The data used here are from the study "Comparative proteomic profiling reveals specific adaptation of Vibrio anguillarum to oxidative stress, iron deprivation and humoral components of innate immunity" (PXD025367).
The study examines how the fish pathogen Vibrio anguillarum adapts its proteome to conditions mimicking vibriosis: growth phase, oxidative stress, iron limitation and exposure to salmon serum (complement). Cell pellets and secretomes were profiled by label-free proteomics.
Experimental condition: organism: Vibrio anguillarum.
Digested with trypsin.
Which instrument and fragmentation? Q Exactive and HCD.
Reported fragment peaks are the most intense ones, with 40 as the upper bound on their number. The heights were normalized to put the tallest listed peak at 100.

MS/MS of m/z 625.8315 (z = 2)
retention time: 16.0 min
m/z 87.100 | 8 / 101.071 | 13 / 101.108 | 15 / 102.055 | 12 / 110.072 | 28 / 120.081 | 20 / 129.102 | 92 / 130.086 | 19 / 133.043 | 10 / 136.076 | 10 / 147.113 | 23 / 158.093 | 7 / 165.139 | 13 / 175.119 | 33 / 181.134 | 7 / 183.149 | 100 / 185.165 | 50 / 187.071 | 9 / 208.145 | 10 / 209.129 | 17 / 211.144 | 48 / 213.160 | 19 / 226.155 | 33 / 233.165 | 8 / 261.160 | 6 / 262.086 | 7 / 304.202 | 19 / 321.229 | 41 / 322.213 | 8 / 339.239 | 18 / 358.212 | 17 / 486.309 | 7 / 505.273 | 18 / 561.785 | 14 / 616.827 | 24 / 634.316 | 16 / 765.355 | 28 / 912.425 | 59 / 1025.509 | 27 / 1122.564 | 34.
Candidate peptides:
  KPIFMETTQR: confident
Molecular formula: C55H91N15O16S; Precursor error: -0.4 ppm; Intensity explained: 67%; Bond coverage: 7 of 9; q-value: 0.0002; Observed mass: 1249.648 Da; Order taken from the database: T7-Q9
Interpreted peaks:
| m/z | ion |
|---|---|
| 175.119 | y1 |
| 505.273 | y4 |
| 634.316 | y5 |
| 765.355 | y6 |
| 912.425 | y7 |
| 1025.509 | y8 |
| 1122.564 | y9 |
| 561.785 | y9²⁺ |
| 226.155 | b2 |
| 339.239 | b3 |
| 486.309 | b4 |
| 158.093 | y1-NH3 |
| 208.145 | b2-H2O |
| 209.129 | b2-NH3 |
| 321.229 | b3-H2O |
| 322.213 | b3-NH3 |
| 101.108 | a1 |
| 616.827 | parent-H2O²⁺ |
| 183.149 | internal PI-CO |
| 211.144 | internal PI |
| 233.165 | internal IF-CO |
| 261.160 | internal IF |
| 358.212 | internal PIF |
| 101.071 | imm(Q) |
| 102.055 | imm(E) |
| 120.081 | imm(F) |